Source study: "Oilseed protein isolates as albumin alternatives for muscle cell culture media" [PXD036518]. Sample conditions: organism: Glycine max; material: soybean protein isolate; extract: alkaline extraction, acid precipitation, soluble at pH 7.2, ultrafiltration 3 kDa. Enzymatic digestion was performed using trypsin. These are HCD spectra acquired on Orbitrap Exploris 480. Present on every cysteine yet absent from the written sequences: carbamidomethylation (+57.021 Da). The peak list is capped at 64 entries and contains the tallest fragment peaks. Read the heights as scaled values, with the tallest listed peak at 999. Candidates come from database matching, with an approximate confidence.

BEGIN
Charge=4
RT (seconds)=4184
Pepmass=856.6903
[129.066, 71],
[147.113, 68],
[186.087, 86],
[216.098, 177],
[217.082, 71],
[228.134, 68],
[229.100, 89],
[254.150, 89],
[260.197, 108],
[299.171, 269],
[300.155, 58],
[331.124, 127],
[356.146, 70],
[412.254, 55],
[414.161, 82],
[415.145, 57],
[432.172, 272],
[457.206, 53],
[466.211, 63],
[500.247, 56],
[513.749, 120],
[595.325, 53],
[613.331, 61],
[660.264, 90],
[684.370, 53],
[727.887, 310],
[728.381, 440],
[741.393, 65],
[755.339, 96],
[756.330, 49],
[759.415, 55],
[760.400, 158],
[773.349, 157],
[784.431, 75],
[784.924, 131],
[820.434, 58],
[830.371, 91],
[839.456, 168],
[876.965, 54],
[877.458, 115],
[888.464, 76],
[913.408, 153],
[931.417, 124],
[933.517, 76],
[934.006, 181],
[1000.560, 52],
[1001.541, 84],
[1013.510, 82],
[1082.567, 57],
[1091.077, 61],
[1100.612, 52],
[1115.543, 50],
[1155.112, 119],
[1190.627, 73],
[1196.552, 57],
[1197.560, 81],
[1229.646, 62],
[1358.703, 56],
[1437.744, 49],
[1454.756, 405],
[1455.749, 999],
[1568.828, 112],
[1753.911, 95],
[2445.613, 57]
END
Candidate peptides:
#1 TNDTPMIGTLAGANSLLNALPEEVIQHTFN[Deamidated]LK | moderate
#2 TNDTPMIGTLAGANSLLNALPEEVIQ[Deamidated]HTFNLK | very low
Too few site-determining ions to place the modification firmly.
Protein match: Glycinin G1 (GY1, P04776)
Protein positions: 436-467
Species: Glycine max
Identified fragments for the leading candidate:
ion	m/z
internal AG	129.07
y(1)	147.11
internal AN	186.09
b(2)	216.10
internal DT	217.08
internal LN	228.13
internal PM	229.10
y(2)	260.20
internal LNA	299.17
b(3)	331.12
internal PEE	356.15
internal LLNA	412.25
b(4)-H2O	414.16
b(4)-NH3	415.15
b(4)	432.17
b(6)	660.26
y(12)++	728.38
b(7)-H2O	755.34
b(7)-NH3	756.33
y(6)	760.40
b(7)	773.35
y(13)++	784.92
y(14)++	820.43
b(8)	830.37
y(15)++	877.46
y(7)	888.46
b(9)-H2O	913.41
b(9)	931.42
y(16)++	934.01
y(8)	1001.54
y(19)-NH3++	1082.57
y(19)++	1091.08
y(9)	1100.61
b(11)	1115.54
y(21)++	1155.11
y(22)++	1190.63
y(10)	1229.65
y(11)	1358.70
y(12)-H2O	1437.74
y(12)	1455.75
y(13)	1568.83
y(15)	1753.91